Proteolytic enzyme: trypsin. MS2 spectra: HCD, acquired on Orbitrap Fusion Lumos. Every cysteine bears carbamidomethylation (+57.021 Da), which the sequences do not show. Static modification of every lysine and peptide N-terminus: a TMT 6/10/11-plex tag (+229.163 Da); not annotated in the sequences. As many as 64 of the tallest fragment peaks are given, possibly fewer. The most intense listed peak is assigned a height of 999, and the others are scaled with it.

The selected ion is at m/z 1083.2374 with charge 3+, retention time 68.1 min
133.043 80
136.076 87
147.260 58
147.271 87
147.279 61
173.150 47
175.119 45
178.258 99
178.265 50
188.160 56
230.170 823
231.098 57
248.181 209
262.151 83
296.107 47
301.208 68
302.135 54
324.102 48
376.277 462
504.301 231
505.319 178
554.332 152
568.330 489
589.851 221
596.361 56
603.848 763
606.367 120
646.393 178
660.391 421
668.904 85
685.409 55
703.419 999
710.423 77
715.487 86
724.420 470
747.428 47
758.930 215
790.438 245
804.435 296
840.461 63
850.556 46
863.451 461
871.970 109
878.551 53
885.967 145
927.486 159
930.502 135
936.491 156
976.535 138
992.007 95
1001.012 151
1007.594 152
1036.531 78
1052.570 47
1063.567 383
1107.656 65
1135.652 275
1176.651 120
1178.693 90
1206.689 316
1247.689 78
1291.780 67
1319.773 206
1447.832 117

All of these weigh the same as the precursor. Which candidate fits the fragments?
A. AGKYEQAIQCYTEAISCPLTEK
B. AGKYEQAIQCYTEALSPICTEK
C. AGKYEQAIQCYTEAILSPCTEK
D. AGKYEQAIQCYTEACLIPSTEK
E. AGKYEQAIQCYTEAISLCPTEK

Selected: E, AGKYEQAIQCYTEAISLCPTEK. How many b and y ions does each candidate match? 25 for A, 25 for B, 25 for C, 24 for D and 27 for E.

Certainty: almost certain
Matched peaks:
| m/z | ion |
|---|---|
| 376.277 | y1 |
| 505.319 | y2 |
| 606.367 | y3 |
| 703.419 | y4 |
| 863.451 | y5 |
| 976.535 | y6 |
| 1063.567 | y7 |
| 1176.651 | y8 |
| 1247.689 | y9 |
| 301.208 | b1 |
| 715.487 | b3 |
| 878.551 | b4 |
| 1007.594 | b5 |
| 504.301 | b5^2+ |
| 1135.652 | b6 |
| 568.330 | b6^2+ |
| 1206.689 | b7 |
| 603.848 | b7^2+ |
| 1319.773 | b8 |
| 660.391 | b8^2+ |
| 1447.832 | b9 |
| 724.420 | b9^2+ |
| 804.435 | b10^2+ |
| 885.967 | b11^2+ |
| 936.491 | b12^2+ |
| 1001.012 | b13^2+ |
| 1036.531 | b14^2+ |
| 685.409 | y4-H2O |
| 927.486 | b12-H2O^2+ |
| 992.007 | b13-H2O^2+ |
| 850.556 | a4 |
| 1107.656 | a6 |
| 1178.693 | a7 |
| 1291.780 | a8 |
| 231.098 | internal TE |
| 296.107 | internal CY-CO |
| 302.135 | internal TEA |
| 324.102 | internal CY |
| 133.043 | Imm-C(cam) |
| 136.076 | Imm-Y |
| 230.170 | intact tag |